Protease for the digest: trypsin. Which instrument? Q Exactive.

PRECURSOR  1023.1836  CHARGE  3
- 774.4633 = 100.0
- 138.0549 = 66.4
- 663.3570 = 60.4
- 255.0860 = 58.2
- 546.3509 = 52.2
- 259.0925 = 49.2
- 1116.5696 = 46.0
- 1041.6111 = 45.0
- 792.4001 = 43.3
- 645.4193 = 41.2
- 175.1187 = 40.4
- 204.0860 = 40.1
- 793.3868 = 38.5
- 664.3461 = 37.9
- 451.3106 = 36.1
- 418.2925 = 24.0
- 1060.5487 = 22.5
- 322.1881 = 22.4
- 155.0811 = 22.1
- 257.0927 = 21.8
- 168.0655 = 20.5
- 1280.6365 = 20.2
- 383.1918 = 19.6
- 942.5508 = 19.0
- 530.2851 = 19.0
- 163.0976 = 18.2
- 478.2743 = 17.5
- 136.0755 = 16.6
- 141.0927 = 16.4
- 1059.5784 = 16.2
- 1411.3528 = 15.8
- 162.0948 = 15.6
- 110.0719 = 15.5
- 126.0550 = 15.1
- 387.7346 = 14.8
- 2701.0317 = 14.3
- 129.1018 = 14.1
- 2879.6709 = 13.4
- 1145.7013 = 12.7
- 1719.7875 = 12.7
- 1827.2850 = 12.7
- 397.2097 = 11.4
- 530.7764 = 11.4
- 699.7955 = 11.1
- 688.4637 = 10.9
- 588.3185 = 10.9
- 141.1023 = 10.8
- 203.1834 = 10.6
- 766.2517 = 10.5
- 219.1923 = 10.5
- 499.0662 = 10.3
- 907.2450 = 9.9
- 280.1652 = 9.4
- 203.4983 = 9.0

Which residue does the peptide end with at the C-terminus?
R, that is, arginine.

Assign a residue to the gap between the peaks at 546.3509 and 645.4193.
They sit 99.0684 apart, and that matches valine (V) (residue mass 99.0684).

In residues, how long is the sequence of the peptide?
A total of 26 residues.

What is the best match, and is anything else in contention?
(itraq8)-LQVEPAVDTSGVQC(cam)YGPGIEGQGVFR - 99%

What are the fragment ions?
774.4633 -> b_4, 663.3570 -> y_6, 546.3509 -> b_2, 1116.5696 -> y_11, 1041.6111 -> b_7, 792.4001 -> y_7, 645.4193 -> b_3, 175.1187 -> y_1, 418.2925 -> b_1, 322.1881 -> y_2, 155.0811 -> int GP, 383.1918 -> int PAVD, 942.5508 -> b_6, 530.2851 -> y_10^2, 478.2743 -> y_4, 136.0755 -> imm(Y), 1059.5784 -> y_10

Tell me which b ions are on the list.
b1, b2, b3, b4, b6 and b7.

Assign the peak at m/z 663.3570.
m/z 663.3570 corresponds to y_6, i.e. the last 6 residues (GQGVFR), charge 1+.